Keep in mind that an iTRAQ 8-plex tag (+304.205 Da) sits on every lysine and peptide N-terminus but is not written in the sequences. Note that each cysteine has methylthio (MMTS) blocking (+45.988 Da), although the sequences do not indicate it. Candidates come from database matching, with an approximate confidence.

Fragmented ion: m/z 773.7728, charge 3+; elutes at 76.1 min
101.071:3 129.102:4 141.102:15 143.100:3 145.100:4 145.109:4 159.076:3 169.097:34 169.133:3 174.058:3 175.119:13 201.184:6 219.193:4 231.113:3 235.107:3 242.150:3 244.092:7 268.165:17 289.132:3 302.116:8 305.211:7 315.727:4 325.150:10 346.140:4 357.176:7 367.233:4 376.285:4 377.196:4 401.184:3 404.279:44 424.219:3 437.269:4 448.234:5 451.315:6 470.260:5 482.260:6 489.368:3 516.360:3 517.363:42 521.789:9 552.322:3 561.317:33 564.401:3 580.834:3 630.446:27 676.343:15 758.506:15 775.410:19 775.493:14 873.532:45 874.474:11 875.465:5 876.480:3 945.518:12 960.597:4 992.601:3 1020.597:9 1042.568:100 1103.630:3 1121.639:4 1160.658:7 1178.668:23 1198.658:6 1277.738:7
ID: VLLQDFTGVPAVVDLAAMR
Posterior probability: 99%
Other candidates: -
Formula: C98[13C]7H175N26[15N]O29S | Explained intensity: 83% | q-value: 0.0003 | Observed mass: 2318.297 Da
Interpreted peaks:
* 101.071 = imm. Q
* 141.102 = int PA-CO
* 159.076 = int TG
* 169.097 = int PA
* 175.119 = y1
* 242.150 = int LQ
* 244.092 = int QD
* 268.165 = int VPA
* 289.132 = y2-NH3
* 305.211 = cleaved tag
* 357.176 = int LQD
* 367.233 = int VPAV
* 376.285 = a1
* 377.196 = y3
* 404.279 = b1
* 448.234 = y4
* 470.260 = int LLQD
* 482.260 = int PAVVD
* 489.368 = a2
* 517.363 = b2
* 521.789 = y10 2+
* 561.317 = y5
* 630.446 = b3
* 676.343 = y6
* 758.506 = b4
* 775.410 = y7
* 873.532 = b5
* 874.474 = y8
* 945.518 = y9
* 992.601 = a6
* 1020.597 = b6
* 1042.568 = y10
* 1103.630 = b7-H2O
* 1121.639 = b7
* 1160.658 = b8-H2O
* 1178.668 = b8
* 1198.658 = y12
* 1277.738 = b9

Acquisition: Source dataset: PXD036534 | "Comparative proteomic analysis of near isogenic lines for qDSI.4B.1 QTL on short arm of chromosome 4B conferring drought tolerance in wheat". This one is from Triticum aestivum. Experimental condition: strain: near-isogenic line pair qDSI.4B.1-8; material: flag leaf; time: 7 days after anthesis; fraction: 8. Protein digestion was performed with trypsin. MS/MS acquired on Q Exactive HF.